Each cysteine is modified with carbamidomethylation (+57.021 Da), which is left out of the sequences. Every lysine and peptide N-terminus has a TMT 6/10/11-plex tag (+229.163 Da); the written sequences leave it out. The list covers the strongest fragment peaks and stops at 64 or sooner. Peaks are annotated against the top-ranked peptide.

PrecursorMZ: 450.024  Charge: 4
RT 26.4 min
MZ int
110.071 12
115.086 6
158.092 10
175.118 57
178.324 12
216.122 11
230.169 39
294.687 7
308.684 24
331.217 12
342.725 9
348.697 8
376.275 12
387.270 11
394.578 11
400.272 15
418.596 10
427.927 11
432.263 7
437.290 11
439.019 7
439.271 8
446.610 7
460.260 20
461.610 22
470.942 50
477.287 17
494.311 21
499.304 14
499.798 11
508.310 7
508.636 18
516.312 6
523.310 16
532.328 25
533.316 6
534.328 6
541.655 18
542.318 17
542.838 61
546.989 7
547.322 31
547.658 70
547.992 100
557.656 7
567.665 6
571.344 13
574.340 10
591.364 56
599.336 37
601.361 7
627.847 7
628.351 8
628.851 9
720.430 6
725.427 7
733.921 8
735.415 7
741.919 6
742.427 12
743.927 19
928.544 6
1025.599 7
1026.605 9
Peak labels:
mz,ion
175.118,y1
387.270,y3
516.312,y4
437.290,y5 2+
494.311,y6 2+
542.838,y7 2+
591.364,y8 2+
394.578,y8 3+
446.610,y9 3+
331.217,b1
460.260,b2
308.684,b3 2+
427.927,b7 3+
470.942,b8 3+
508.636,b9 3+
541.655,b10 3+
158.092,y1-NH3
534.328,y7-NH3 2+
725.427,y10-NH3 2+
599.336,b3-NH3
348.697,b4-NH3 2+
432.263,a2
230.169,tag ion
Match: TERPPNKEIVR
Confidence: 0.99
Modified residues: only the fixed ones | Chemical formula: C73[13C]8H139N21[15N]2O22 | Calculated mass: 1796.0674 Da | Protein's organism: Homo sapiens | Residues whose order the peaks leave open: none

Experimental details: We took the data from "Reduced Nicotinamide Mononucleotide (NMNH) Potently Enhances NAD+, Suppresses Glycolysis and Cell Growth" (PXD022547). Species: Homo sapiens. Sample details: material: cultured cells. The protease used was trypsin. MS2 spectra: HCD, acquired on Orbitrap Fusion Lumos.